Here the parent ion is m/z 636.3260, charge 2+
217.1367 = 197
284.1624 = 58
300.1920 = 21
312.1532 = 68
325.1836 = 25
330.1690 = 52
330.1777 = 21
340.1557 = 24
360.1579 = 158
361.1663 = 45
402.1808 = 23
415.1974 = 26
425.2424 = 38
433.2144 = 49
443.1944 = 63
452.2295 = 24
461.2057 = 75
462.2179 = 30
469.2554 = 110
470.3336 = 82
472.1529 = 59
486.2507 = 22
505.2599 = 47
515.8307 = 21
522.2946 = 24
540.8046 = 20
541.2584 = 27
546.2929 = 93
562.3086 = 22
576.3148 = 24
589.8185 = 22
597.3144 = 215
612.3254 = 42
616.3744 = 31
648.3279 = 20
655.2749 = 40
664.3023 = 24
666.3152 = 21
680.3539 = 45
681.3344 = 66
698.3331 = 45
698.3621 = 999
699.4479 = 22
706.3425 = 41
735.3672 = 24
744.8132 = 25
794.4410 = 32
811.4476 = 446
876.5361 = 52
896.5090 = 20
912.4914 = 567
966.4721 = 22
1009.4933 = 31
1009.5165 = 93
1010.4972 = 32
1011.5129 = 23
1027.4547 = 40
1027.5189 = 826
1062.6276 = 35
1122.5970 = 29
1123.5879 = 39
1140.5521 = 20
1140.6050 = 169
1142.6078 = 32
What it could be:
* MLDTLTQFFR | 0.99
PTMs: none | Monoisotopic mass: 1270.6380 Da | Bonds covered: 7 of 9 | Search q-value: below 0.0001 | Measured neutral mass: 1270.637 Da | Stretches of unproven order: F8-R10
Peak annotations:
217.1367 = 197 a2
284.1624 = 58 ?
300.1920 = 21 ?
312.1532 = 68 ?
325.1836 = 25 ?
330.1690 = 52 ?
330.1777 = 21 ?
340.1557 = 24 ?
360.1579 = 158 b3
361.1663 = 45 ?
402.1808 = 23 ?
415.1974 = 26 ?
425.2424 = 38 ?
433.2144 = 49 a4
443.1944 = 63 b4-H2O
452.2295 = 24 y3-NH3
461.2057 = 75 b4
462.2179 = 30 ?
469.2554 = 110 y3
470.3336 = 82 ?
472.1529 = 59 ?
486.2507 = 22 ?
505.2599 = 47 y8-H2O²⁺
515.8307 = 21 ?
522.2946 = 24 ?
540.8046 = 20 ?
541.2584 = 27 ?
546.2929 = 93 ?
562.3086 = 22 ?
576.3148 = 24 ?
589.8185 = 22 ?
597.3144 = 215 y4
612.3254 = 42 ?
616.3744 = 31 ?
648.3279 = 20 ?
655.2749 = 40 ?
664.3023 = 24 ?
666.3152 = 21 ?
680.3539 = 45 y5-H2O
681.3344 = 66 y5-NH3
698.3331 = 45 ?
698.3621 = 999 y5
699.4479 = 22 ?
706.3425 = 41 ?
735.3672 = 24 ?
744.8132 = 25 ?
794.4410 = 32 ?
811.4476 = 446 y6
876.5361 = 52 ?
896.5090 = 20 ?
912.4914 = 567 y7
966.4721 = 22 ?
1009.4933 = 31 ?
1009.5165 = 93 y8-H2O
1010.4972 = 32 y8-NH3
1011.5129 = 23 ?
1027.4547 = 40 ?
1027.5189 = 826 y8
1062.6276 = 35 ?
1122.5970 = 29 y9-H2O
1123.5879 = 39 ?
1140.5521 = 20 ?
1140.6050 = 169 y9
1142.6078 = 32 ?

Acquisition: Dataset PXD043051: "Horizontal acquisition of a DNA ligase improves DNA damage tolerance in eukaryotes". Taxonomy: Adineta vaga. Sample details: material: whole animal soluble protein extract. Digestion of the proteins employed trypsin. The peptides were measured on timsTOF Pro.